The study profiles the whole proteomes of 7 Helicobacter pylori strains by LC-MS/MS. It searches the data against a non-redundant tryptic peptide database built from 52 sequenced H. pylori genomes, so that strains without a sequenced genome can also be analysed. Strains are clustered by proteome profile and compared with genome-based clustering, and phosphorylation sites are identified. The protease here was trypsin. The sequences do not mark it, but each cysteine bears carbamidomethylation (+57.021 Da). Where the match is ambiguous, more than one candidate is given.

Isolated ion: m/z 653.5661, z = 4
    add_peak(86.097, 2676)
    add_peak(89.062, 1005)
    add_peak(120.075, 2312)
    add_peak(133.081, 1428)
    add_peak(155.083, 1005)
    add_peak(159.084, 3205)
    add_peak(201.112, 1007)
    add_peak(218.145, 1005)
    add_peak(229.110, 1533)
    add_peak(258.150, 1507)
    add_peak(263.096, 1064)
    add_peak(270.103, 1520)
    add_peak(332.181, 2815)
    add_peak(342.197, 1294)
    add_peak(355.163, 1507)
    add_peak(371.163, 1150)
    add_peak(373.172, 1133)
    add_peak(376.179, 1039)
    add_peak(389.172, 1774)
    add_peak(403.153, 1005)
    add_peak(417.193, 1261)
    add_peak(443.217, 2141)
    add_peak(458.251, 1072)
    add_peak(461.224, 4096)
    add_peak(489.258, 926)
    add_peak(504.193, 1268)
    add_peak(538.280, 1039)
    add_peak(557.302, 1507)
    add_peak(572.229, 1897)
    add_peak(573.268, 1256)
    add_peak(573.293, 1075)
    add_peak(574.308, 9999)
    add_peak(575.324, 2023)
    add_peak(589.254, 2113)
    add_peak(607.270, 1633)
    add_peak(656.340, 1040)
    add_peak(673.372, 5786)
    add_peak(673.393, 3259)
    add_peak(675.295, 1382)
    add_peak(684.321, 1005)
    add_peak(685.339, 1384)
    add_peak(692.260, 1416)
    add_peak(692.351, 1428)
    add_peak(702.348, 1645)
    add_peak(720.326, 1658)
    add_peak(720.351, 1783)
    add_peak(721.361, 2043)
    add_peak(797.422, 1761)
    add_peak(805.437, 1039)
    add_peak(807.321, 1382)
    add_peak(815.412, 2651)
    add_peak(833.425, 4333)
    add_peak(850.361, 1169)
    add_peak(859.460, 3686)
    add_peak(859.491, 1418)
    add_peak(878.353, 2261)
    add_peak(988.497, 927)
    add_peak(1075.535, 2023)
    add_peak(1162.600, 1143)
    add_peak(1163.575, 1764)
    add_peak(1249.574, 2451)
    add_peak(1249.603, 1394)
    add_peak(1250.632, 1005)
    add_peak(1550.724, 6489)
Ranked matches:
1. LSSGIDFIIDPGFSSSEWVLENAK	0.90
Molecular formula: C119H179N27O39
Error: -19.1 ppm
Cleavages seen: 13 of 23
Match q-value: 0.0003
Measured neutral mass: 2610.235 Da
Order not shown by the fragments: L1-I5, I9-D10, P11-F13, E21-N22, A23-K24
Annotated peaks: 86.097 is Imm-L/I, 218.145 is y2+, 342.197 is internal IID, 373.172 is internal SGID, 443.217 is y4-H2O+, 458.251 is b5+, 461.224 is y4+, 538.280 is y9++, 557.302 is y5-NH3+, 573.268 is y10-NH3++, 573.293 is b6+, 574.308 is y5+, 673.393 is y6+, 702.348 is b7-H2O+, 720.351 is b7+, 805.437 is a8+, 815.412 is b8-H2O+, 833.425 is b8+, 859.460 is y7+, 988.497 is y8+, 1075.535 is y9+, 1249.603 is y11+, 1550.724 is y14+